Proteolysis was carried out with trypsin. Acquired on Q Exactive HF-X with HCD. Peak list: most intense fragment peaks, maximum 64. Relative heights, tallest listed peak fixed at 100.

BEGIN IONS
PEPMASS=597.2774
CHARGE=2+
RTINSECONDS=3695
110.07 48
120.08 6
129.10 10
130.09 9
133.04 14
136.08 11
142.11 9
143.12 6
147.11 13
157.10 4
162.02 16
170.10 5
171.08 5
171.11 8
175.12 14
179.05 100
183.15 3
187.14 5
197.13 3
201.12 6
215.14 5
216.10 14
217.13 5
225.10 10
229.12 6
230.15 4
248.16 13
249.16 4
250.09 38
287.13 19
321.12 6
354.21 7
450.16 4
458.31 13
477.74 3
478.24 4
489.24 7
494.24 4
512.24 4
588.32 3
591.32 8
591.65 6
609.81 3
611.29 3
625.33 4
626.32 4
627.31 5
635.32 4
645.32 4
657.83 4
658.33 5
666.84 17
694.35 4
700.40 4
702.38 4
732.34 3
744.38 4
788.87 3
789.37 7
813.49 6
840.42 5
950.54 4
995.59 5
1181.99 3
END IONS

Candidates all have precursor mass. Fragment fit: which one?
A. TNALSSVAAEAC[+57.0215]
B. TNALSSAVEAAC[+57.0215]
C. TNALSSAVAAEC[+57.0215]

TNALSSAVEAAC[+57.0215], choice B. Series b and y, matched ions: 6 for A, 8 for B and 6 for C.

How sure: 99%
Interpreted peaks: 179.05 (y1) | 250.09 (y2) | 287.13 (b3) | 216.10 (b2) | 133.04 (C(cam) immonium) | 321.12 (y3) | 627.31 (b7-H2O) | 645.32 (b7) | 744.38 (b8) | 450.16 (y4)